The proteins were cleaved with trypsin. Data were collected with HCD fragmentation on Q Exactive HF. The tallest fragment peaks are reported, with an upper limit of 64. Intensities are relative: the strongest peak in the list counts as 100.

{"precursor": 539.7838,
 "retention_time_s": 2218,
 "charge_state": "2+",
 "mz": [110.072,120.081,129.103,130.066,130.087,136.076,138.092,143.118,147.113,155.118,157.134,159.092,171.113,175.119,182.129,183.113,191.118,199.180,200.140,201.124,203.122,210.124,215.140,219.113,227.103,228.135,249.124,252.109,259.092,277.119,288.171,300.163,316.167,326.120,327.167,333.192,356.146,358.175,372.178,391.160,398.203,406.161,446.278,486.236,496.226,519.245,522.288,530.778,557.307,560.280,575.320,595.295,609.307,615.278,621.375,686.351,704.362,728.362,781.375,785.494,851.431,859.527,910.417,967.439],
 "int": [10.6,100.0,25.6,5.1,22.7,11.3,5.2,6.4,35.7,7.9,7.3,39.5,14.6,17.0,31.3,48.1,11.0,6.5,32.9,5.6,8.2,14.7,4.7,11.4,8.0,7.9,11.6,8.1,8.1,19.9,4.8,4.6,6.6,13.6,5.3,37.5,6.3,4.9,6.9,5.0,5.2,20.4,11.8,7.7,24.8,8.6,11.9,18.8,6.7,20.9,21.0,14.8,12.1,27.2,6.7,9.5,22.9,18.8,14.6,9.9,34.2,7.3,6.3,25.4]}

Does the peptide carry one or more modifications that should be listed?
No reportable modification.

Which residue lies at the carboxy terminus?
Lysine (K)

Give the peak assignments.
147.113  y1
333.192  y2
446.278  y3
575.320  y4
704.362  y5
851.431  y6
228.135  b2
129.103  y1-H2O
130.087  y1-NH3
316.167  y2-NH3
557.307  y4-H2O
686.351  y5-H2O
210.124  b2-H2O
358.175  b3-NH3
486.236  b4-H2O
615.278  b5-H2O
728.362  b6-H2O
200.140  a2
530.778  prec-H2O²⁺
249.124  internal-FE-CO
259.092  internal-EE
277.119  internal-FE
372.178  internal-EEL
406.161  internal-FEE
519.245  internal-FEEL
120.081  immonium F
159.092  immonium W

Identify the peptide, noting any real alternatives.
QVFEELWK
Certainty: firm, 99%

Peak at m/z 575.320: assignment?
Identity of m/z 575.320: y4 - the last 4 residues (ELWK), charge 1+.

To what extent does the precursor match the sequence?
Calc. m/z 539.7820, error +3.3 ppm.